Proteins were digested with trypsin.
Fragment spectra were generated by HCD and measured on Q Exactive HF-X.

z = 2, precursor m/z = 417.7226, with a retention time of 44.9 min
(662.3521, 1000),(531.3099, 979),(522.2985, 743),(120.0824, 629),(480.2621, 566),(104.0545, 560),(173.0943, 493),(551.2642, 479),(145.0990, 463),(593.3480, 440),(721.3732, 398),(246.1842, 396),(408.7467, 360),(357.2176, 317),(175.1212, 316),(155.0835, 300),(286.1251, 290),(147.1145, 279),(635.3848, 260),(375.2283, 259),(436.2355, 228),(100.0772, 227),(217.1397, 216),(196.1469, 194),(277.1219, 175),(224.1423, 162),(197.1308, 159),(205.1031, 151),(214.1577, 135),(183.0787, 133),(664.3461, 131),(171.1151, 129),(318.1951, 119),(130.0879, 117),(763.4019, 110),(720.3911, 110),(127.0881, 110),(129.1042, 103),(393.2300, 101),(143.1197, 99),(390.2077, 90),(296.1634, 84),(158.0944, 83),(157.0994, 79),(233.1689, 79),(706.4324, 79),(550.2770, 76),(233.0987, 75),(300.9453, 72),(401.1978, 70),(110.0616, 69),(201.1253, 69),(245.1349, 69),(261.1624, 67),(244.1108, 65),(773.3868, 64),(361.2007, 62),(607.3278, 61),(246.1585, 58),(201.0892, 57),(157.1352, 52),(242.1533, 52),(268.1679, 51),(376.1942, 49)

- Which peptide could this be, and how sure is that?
  1. ATMLGWR (confidence 99%)

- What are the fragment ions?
    104.0545 Imm-M
  145.0990 a2
  155.0835 b2-18
  158.0944 y1-17
  173.0943 b2
  175.1212 y1
  286.1251 b3-18
  361.2007 y2
  401.1978 y3-17
  531.3099 y4
  662.3521 y5
  763.4019 y6

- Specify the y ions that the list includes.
  y1, y2, y4, y5 and y6.

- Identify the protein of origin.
  MFS transporter (KII88_03300, A0AB35FYY6, Leuconostoc gelidum), residues 130 to 136 (shared; other genes: 2).

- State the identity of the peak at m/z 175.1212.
  m/z 175.1212 is identified as y1, representing the last residue (R), charge 1+.

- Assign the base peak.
  The peak at m/z 662.3521 is the ion y5, which here means the last 5 residues (MLGWR), charge 1+.